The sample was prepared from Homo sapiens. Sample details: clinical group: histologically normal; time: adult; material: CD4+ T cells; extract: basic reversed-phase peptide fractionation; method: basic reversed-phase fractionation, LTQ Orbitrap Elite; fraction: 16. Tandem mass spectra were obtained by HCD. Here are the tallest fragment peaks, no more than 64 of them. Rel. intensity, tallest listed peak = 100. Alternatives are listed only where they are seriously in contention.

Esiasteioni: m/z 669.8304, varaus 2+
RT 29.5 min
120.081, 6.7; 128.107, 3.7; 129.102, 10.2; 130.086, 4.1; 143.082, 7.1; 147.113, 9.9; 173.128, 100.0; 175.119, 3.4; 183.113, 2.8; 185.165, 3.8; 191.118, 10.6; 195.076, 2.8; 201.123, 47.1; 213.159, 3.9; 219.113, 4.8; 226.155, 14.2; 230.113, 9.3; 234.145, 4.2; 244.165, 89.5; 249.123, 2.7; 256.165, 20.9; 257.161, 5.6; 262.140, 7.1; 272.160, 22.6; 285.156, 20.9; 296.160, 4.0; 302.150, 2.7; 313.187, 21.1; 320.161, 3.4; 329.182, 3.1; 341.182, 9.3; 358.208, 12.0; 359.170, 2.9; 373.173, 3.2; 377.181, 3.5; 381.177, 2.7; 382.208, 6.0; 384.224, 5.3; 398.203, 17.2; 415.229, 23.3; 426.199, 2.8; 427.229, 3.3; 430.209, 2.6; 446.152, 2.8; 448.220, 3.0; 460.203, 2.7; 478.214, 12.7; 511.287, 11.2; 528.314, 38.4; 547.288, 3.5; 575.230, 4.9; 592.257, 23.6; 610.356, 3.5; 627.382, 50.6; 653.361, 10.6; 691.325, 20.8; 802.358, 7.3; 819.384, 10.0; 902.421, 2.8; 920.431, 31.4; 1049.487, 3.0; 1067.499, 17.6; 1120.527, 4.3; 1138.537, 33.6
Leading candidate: TVAFTQVNSEDK (near certain)
Formula: C57H91N15O22
Calculated monoisotopic mass: 1337.6463 Da
Cleavages seen: 9 of 11
Organism: Homo sapiens
Neutral mass: 1337.646 Da
Identified fragments:
120.081, 6.7 = imm F; 128.107, 3.7 = n/a; 129.102, 10.2 = y(1)-H2O; 130.086, 4.1 = y(1)-NH3; 143.082, 7.1 = n/a; 147.113, 9.9 = y(1); 173.128, 100.0 = a(2); 175.119, 3.4 = n/a; 183.113, 2.8 = b(2)-H2O; 185.165, 3.8 = n/a; 191.118, 10.6 = AF-CO internal; 195.076, 2.8 = n/a; 201.123, 47.1 = b(2); 213.159, 3.9 = n/a; 219.113, 4.8 = AF internal; 226.155, 14.2 = n/a; 230.113, 9.3 = TQ internal; 234.145, 4.2 = n/a; 244.165, 89.5 = a(3); 249.123, 2.7 = FT internal; 256.165, 20.9 = n/a; 257.161, 5.6 = n/a; 262.140, 7.1 = y(2); 272.160, 22.6 = b(3); 285.156, 20.9 = n/a; 296.160, 4.0 = n/a; 302.150, 2.7 = AFT-H2O internal; 313.187, 21.1 = n/a; 320.161, 3.4 = AFT internal; 329.182, 3.1 = TQV internal; 341.182, 9.3 = n/a; 358.208, 12.0 = n/a; 359.170, 2.9 = FTQ-H2O internal; 373.173, 3.2 = y(3)-H2O; 377.181, 3.5 = FTQ internal; 381.177, 2.7 = n/a; 382.208, 6.0 = n/a; 384.224, 5.3 = n/a; 398.203, 17.2 = n/a; 415.229, 23.3 = n/a; 426.199, 2.8 = n/a; 427.229, 3.3 = n/a; 430.209, 2.6 = n/a; 446.152, 2.8 = NSED internal; 448.220, 3.0 = AFTQ internal; 460.203, 2.7 = y(4)-H2O; 478.214, 12.7 = y(4); 511.287, 11.2 = n/a; 528.314, 38.4 = n/a; 547.288, 3.5 = n/a; 575.230, 4.9 = y(5)-NH3; 592.257, 23.6 = y(5); 610.356, 3.5 = n/a; 627.382, 50.6 = n/a; 653.361, 10.6 = n/a; 691.325, 20.8 = y(6); 802.358, 7.3 = y(7)-NH3; 819.384, 10.0 = y(7); 902.421, 2.8 = y(8)-H2O; 920.431, 31.4 = y(8); 1049.487, 3.0 = y(9)-H2O; 1067.499, 17.6 = y(9); 1120.527, 4.3 = y(10)-H2O; 1138.537, 33.6 = y(10)